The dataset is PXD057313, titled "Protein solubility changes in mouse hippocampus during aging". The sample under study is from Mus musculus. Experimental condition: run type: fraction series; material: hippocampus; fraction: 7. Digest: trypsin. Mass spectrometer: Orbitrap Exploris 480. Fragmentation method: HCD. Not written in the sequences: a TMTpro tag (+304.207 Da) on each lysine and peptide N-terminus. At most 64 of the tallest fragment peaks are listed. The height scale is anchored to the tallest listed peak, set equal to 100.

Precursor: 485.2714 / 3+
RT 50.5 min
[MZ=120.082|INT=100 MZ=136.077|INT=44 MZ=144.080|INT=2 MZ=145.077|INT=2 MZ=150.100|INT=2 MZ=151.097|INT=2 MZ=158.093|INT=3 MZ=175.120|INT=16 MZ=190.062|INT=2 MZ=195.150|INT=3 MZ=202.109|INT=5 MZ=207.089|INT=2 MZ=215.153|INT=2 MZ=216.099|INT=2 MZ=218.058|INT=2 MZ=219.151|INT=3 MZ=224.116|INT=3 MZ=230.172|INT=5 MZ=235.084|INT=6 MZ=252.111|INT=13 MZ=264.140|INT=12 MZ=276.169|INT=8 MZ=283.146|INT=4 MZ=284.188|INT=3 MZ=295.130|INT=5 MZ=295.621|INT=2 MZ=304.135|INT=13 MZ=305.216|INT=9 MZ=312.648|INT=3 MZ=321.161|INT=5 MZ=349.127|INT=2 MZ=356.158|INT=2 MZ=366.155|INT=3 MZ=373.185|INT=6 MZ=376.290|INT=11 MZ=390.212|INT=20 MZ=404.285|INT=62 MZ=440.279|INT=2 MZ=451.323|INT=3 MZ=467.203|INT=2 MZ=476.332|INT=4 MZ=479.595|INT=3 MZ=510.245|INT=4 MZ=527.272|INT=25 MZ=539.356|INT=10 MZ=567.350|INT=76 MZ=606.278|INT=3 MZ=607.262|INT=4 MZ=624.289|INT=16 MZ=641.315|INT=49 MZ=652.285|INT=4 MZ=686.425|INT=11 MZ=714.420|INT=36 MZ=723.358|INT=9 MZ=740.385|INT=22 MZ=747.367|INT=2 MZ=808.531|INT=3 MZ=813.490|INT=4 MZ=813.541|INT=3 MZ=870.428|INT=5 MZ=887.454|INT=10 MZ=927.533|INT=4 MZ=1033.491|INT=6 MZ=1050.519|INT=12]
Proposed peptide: VYFVNHNTR, high, 99%
Modified residues: only the fixed ones
Elemental formula: C60[13C]7H101N17[15N]2O17
Calculated mass: 1452.7798 Da
Precursor mass error: +8.6 ppm
Share of listed intensity explained: 86%
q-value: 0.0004
Protein's organism: Mus musculus
Labelled peaks:
[MZ=120.082|INT=100 [imm(F)] MZ=136.077|INT=44 [imm(Y)] MZ=144.080|INT=2 [?] MZ=145.077|INT=2 [?] MZ=150.100|INT=2 [?] MZ=151.097|INT=2 [?] MZ=158.093|INT=3 [y1-NH3] MZ=175.120|INT=16 [y1] MZ=190.062|INT=2 [?] MZ=195.150|INT=3 [?] MZ=202.109|INT=5 [?] MZ=207.089|INT=2 [?] MZ=215.153|INT=2 [?] MZ=216.099|INT=2 [int NT] MZ=218.058|INT=2 [?] MZ=219.151|INT=3 [?] MZ=224.116|INT=3 [int NH-CO] MZ=230.172|INT=5 [?] MZ=235.084|INT=6 [?] MZ=252.111|INT=13 [int NH] MZ=264.140|INT=12 [y4 2+] MZ=276.169|INT=8 [y2] MZ=283.146|INT=4 [?] MZ=284.188|INT=3 [?] MZ=295.130|INT=5 [?] MZ=295.621|INT=2 [?] MZ=304.135|INT=13 [?] MZ=305.216|INT=9 [cleaved tag] MZ=312.648|INT=3 [y5-NH3 2+] MZ=321.161|INT=5 [y5 2+] MZ=349.127|INT=2 [?] MZ=356.158|INT=2 [?] MZ=366.155|INT=3 [int NHN] MZ=373.185|INT=6 [y3-NH3] MZ=376.290|INT=11 [a1] MZ=390.212|INT=20 [y3] MZ=404.285|INT=62 [b1] MZ=440.279|INT=2 [?] MZ=451.323|INT=3 [?] MZ=467.203|INT=2 [int NHNT] MZ=476.332|INT=4 [?] MZ=479.595|INT=3 [precursor-NH3 3+] MZ=510.245|INT=4 [y4-NH3] MZ=527.272|INT=25 [y4] MZ=539.356|INT=10 [a2] MZ=567.350|INT=76 [b2] MZ=606.278|INT=3 [?] MZ=607.262|INT=4 [?] MZ=624.289|INT=16 [y5-NH3] MZ=641.315|INT=49 [y5] MZ=652.285|INT=4 [?] MZ=686.425|INT=11 [a3] MZ=714.420|INT=36 [b3] MZ=723.358|INT=9 [y6-NH3] MZ=740.385|INT=22 [y6] MZ=747.367|INT=2 [?] MZ=808.531|INT=3 [?] MZ=813.490|INT=4 [b4] MZ=813.541|INT=3 [?] MZ=870.428|INT=5 [y7-NH3] MZ=887.454|INT=10 [y7] MZ=927.533|INT=4 [b5] MZ=1033.491|INT=6 [y8-NH3] MZ=1050.519|INT=12 [y8]]